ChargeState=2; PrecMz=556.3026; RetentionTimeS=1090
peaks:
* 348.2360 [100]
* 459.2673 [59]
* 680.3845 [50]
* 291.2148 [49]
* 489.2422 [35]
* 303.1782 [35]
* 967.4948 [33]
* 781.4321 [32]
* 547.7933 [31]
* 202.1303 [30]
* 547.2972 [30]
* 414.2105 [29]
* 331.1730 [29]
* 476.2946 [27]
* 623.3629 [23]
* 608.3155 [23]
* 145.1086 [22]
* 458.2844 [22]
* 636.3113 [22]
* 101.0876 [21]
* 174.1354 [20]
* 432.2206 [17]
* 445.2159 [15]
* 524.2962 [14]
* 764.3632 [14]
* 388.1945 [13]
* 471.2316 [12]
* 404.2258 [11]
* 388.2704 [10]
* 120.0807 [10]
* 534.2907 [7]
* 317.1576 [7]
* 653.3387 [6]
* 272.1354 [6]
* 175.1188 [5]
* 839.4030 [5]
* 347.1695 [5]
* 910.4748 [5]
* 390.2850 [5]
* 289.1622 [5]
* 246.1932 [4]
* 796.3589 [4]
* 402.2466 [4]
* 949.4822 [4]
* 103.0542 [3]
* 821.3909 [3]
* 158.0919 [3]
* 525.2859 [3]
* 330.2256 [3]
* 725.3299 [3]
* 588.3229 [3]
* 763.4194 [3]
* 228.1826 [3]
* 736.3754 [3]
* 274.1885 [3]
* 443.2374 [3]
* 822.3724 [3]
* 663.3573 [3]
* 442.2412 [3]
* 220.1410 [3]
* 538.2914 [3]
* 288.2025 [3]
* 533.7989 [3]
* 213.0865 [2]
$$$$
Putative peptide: (+144.10)-GETGFQGK(+144.10)
Match probability: 0.99
Lower-ranked matches: none close
Modified residues: an iTRAQ 4-plex tag on the N-terminus and an iTRAQ 4-plex tag on K8
Chemical formula: C43[13C]6H78N12[15N]2O15
Precursor mass error: -0.6 ppm
Precursor neutral mass: 1110.591 Da
Order not shown by the fragments: none
Annotation: 120.08 Imm-F, 145.11 cleaved tag, 174.14 a1, 202.13 b1, 274.19 y1-17, 291.21 y1, 303.18 a2, 330.23 y2-18, 331.17 b2, 348.24 y2, 404.23 a3, 414.21 b3-18, 432.22 b3, 458.28 y3-18, 459.27 y3-17, 471.23 b4-18, 476.29 y3, 489.24 b4, 547.30 precursor-18^2, 547.79 precursor-17^2, 608.32 a5, 623.36 y4, 636.31 b5, 663.36 y5-17, 680.38 y5, 736.38 a6, 763.42 y6-18, 764.36 b6, 781.43 y6, 821.39 b7, 910.47 y7

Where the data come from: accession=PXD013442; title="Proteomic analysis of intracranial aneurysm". The sample derives from Homo sapiens. Conditions of this sample: material: brain vessel tissue; groups in itraq mix: control and three intracranial aneurysm subgroups (pooled). Digestion of the proteins employed trypsin. Acquisition details: instrument LTQ Orbitrap, fragmentation HCD.